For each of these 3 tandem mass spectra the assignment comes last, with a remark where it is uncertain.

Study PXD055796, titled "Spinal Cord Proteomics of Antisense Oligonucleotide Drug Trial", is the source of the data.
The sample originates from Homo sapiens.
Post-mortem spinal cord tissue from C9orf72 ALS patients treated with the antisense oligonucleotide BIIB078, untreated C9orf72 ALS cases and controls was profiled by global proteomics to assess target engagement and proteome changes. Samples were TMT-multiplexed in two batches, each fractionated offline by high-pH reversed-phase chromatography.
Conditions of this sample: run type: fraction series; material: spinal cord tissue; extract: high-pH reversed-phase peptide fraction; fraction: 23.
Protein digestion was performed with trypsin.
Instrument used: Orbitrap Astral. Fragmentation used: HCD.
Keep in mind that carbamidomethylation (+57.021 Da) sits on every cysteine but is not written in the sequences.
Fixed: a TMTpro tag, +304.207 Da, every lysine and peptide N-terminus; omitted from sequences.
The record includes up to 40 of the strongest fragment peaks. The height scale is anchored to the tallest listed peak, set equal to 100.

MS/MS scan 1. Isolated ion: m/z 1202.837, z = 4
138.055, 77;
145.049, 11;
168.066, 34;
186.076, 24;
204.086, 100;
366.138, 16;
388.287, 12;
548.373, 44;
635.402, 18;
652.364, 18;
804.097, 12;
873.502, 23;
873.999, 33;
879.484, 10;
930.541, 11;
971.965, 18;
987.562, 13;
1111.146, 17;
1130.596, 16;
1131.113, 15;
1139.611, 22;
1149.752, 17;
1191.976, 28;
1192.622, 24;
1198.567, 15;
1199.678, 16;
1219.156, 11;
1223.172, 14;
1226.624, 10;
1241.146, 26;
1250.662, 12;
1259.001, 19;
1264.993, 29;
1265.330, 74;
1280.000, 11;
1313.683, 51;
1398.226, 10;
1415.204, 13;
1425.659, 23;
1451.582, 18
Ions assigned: none made
Peptide: unidentified

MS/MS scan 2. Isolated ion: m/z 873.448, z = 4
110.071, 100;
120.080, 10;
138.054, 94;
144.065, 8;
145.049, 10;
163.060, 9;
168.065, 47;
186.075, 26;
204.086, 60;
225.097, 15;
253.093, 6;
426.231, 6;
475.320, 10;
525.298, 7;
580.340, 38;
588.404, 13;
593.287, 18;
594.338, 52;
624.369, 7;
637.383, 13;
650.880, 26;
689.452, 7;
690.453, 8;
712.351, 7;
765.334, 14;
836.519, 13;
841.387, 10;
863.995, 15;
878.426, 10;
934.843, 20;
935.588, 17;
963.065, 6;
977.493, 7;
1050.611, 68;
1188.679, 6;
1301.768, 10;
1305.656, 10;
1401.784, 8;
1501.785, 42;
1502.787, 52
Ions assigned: none made
Peptide: none found

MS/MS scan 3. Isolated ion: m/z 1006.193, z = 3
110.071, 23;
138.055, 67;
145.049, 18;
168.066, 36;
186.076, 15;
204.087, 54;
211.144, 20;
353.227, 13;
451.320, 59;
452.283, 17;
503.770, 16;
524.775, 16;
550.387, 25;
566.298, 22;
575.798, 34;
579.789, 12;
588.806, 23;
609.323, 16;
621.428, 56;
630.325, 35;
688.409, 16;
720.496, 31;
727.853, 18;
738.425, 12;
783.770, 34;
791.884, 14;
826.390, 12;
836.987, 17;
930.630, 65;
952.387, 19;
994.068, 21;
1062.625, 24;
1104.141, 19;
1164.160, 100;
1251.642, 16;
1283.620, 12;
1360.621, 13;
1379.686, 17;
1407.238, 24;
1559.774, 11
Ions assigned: 110.07 = imm. H; 138.06 = ox HexNAc fragment; 168.07 = ox HexNAc-2H2O; 186.08 = ox HexNAc-H2O; 204.09 = ox HexNAc; 211.14 = int PL; 451.32 = y1; 452.28 = b1; 524.78 = b6-H2O^2; 550.39 = y2; 588.81 = b7-H2O^2; 621.43 = y3; 688.41 = b3; 720.50 = y4; 836.99 = y12^2; 930.63 = y6; 1062.63 = Y0^2; 1164.16 = Y1^2
Peptide: FHVN(HexNAc2Hex3)YTQPLVAVK (0.90)